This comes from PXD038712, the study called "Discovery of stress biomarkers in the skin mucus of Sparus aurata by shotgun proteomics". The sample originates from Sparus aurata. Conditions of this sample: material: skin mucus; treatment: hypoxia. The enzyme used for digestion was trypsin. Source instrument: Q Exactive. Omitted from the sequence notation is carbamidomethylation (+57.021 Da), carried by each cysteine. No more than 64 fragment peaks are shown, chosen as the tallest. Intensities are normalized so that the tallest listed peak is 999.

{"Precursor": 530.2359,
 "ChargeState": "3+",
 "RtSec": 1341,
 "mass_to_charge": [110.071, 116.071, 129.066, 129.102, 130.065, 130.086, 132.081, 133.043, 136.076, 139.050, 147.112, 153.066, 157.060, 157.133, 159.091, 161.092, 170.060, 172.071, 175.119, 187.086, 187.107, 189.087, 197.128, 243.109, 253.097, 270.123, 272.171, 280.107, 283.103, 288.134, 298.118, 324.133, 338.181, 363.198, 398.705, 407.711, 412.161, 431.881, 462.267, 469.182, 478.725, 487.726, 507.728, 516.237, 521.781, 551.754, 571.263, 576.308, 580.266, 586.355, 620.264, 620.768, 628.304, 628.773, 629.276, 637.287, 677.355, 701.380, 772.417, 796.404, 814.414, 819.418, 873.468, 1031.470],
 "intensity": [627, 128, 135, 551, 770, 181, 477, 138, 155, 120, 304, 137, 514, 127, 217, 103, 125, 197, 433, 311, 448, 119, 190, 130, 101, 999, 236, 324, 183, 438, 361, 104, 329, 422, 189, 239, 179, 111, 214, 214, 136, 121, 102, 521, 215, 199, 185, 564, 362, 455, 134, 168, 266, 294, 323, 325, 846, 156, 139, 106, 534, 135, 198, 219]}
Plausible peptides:
1. EWNGAGCHTNVSTR, probability 99%
Elemental formula: C64H97N23O23S; Calculated mass: 1587.6848 Da; Precursor error: +0.6 ppm; Bond coverage: 11 of 13; Organism: Sparus aurata; Neutral mass: 1587.686 Da
What each peak is:
110.071 immonium H
129.066 internal GA
133.043 immonium C(cam)
159.091 immonium W
161.092 internal ST-CO
172.071 internal NG
175.119 y1
187.107 internal VS
189.087 internal ST
243.109 internal NGA
288.134 a2
298.118 b2-H2O
363.198 y3
398.705 y7-H2O^2
407.711 y7^2
412.161 b3-H2O
462.267 y4
469.182 b4-H2O
478.725 y8-H2O^2
487.726 y8^2
507.728 y9-NH3^2
516.237 y9^2
551.754 y10^2
571.263 y11-H2O^2
576.308 y5
580.266 y11^2
628.773 y12-NH3^2
629.276 y12-NH3^2 13C
637.287 y12^2
677.355 y6
796.404 y7-H2O
814.414 y7
1031.470 y9